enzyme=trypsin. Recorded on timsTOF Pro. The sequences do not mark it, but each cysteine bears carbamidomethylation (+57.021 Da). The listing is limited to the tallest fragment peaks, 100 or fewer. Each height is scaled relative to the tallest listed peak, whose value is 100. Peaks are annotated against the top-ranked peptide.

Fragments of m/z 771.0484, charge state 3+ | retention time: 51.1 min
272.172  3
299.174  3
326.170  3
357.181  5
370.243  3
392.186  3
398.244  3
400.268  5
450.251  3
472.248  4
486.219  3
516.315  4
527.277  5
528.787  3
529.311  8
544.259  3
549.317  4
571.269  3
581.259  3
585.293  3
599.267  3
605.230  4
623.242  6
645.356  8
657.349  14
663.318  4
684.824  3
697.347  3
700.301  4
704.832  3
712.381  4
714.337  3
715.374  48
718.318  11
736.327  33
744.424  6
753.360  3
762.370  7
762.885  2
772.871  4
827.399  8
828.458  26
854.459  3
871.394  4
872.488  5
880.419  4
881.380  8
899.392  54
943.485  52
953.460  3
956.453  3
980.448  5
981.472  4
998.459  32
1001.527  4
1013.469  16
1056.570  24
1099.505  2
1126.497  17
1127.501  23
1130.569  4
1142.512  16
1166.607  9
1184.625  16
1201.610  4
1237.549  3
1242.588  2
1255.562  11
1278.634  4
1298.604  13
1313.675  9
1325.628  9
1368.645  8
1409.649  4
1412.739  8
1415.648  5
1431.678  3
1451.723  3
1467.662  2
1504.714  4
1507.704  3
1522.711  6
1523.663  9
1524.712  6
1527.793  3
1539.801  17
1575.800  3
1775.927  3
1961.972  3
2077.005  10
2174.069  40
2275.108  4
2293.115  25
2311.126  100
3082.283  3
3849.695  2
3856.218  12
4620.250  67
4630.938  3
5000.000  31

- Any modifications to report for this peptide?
  No, nothing to report.

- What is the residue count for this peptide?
  Residues: 20.

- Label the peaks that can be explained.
  272.172 [y2] | 400.268 [y3] | 529.311 [y4] | 715.374 [y6] | 828.458 [y7] | 943.485 [y8] | 472.248 [y8^2+] | 1056.570 [y9] | 528.787 [y9^2+] | 1184.625 [y10] | 1313.675 [y11] | 1412.739 [y12] | 1575.800 [y13] | 1775.927 [y15] | 1961.972 [y17] | 2077.005 [y18] | 2174.069 [y19] | 623.242 [b6] | 736.327 [b7] | 899.392 [b8] | 998.459 [b9] | 1127.501 [b10] | 1255.562 [b11] | 1368.645 [b12] | 684.824 [b12^2+] | 827.399 [b15^2+] | 1166.607 [y10-18] | 605.230 [b6-18] | 718.318 [b7-18] | 881.380 [b8-18] | 980.448 [b9-18] | 1237.549 [b11-18] | 871.394 [a8] | 1099.505 [a10] | 2311.126 [prec] | 486.219 [internal EQID] | 599.267 [internal PDADSL]

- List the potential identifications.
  {"HPDADSLYVEQIDLGEEKPR": "very high"}